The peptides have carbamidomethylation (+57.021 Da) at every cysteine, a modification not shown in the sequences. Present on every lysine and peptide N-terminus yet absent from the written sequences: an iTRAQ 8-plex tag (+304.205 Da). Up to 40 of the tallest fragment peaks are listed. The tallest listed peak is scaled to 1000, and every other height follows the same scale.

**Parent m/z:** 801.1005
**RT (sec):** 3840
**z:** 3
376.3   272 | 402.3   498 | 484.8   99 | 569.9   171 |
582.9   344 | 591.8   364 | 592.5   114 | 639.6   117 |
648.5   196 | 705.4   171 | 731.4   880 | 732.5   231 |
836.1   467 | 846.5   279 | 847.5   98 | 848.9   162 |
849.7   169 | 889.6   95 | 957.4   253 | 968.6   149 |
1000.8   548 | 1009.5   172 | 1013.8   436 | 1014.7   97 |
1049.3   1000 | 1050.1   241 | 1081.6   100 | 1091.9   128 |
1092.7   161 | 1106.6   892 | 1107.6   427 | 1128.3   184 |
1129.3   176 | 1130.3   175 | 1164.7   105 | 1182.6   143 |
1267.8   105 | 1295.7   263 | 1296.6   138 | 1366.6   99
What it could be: unidentified

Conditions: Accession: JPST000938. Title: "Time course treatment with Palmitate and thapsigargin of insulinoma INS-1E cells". Sample origin: Rattus rattus. Sample details: material: INS-1E insulinoma cells; strain: INS-1E. Cleaved with trypsin. How were the spectra acquired? On LTQ Orbitrap Velos, using CID. Low-resolution MS/MS; allow 0.5 m/z on fragment masses.